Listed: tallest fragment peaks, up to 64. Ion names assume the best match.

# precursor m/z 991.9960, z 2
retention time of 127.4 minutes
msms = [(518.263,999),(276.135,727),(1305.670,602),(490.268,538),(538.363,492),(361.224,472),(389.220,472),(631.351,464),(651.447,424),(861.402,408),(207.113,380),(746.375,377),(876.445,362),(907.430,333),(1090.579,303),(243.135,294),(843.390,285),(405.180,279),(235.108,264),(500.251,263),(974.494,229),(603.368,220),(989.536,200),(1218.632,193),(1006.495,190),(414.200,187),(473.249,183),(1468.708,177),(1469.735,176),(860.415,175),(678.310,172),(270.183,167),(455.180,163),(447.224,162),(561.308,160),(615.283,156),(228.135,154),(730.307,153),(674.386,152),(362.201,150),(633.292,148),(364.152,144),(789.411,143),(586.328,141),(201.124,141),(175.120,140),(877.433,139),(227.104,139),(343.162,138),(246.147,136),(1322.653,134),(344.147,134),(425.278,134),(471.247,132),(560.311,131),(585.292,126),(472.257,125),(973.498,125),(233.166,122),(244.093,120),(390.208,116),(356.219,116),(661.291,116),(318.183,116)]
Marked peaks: {"y3": 362.201, "y4": 490.268, "y5": 561.308, "y6": 674.386, "y7": 789.411, "y8": 876.445, "y9": 989.536, "y10": 1090.579, "y11": 1218.632, "y12": 1305.670, "b2": 235.108, "b3": 364.152, "b6": 678.310, "y4-H2O": 472.257, "b6-NH3": 661.291, "a2": 207.113}
Candidates, best first:
1. SFESNLSQTLSDLAQNTK (99%)
PTMs: none | Formula: C83H135N23O33 | Mass error: +9.2 ppm | Explained intensity: 26% | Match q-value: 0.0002 | Order not fixed by the main ion series: S1-F2, S4-L6, N16-K18

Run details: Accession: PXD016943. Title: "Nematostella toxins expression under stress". Organism of origin: Nematostella vectensis. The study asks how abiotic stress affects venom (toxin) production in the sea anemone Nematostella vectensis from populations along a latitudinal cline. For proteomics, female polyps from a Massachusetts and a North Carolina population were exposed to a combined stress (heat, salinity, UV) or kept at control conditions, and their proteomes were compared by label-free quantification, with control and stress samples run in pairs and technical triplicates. Sample details: material: whole polyps (3 females pooled); strain: North Carolina population; treatment: control (20 °C, normal conditions). The digesting enzyme was trypsin. Tandem mass spectra were obtained on Q Exactive by means of HCD fragmentation.